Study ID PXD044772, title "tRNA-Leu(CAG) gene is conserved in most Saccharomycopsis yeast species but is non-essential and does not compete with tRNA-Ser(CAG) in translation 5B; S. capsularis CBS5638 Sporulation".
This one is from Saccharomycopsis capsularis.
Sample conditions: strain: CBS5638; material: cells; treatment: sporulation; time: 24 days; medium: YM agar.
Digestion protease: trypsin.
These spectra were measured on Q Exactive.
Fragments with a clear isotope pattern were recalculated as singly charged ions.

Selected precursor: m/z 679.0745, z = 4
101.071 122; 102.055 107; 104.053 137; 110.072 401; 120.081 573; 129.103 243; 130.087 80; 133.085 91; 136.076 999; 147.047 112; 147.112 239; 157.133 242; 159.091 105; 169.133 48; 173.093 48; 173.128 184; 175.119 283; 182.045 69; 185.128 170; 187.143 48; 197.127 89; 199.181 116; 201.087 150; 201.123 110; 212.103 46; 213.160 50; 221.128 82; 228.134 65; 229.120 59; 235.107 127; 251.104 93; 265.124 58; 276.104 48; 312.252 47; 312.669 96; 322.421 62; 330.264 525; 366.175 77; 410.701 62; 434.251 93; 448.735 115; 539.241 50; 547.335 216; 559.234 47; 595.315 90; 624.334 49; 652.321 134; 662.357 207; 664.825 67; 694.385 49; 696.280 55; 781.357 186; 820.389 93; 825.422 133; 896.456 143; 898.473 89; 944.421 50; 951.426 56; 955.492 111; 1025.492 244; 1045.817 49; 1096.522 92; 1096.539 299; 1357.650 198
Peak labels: 101.071 = immonium Q, 102.055 = immonium E, 104.053 = immonium M, 110.072 = immonium H, 136.076 = immonium Y, 157.133 = int IA-CO, 173.093 = int AE-CO, 175.119 = y1, 185.128 = int IA, 201.087 = int AE, 235.107 = int AY, 434.251 = y3, 448.735 = y7++, 539.241 = b5, 547.335 = y4, 652.321 = b6, 662.357 = y5, 696.280 = b12++, 781.357 = b7, 825.422 = y6, 896.456 = y7, 944.421 = b8, 1025.492 = y8, 1096.539 = y9
Ranked matches: {"MVHNGIEYGDM(+15.99)QLIAEAYDIMKR": 0.99}
PTMs: oxidation on M11 | Monoisotopic mass: 2712.2710 Da | Error: -0.8 ppm | Share of listed intensity explained: 51% | Backbone bonds with an ion: 13 of 22 | Protein: 6-phosphogluconate dehydrogenase, decarboxylating (DASC09_037920, A0AAV5QPG0) | Order taken from the database: M1-G5, G9-Q12, M21-K22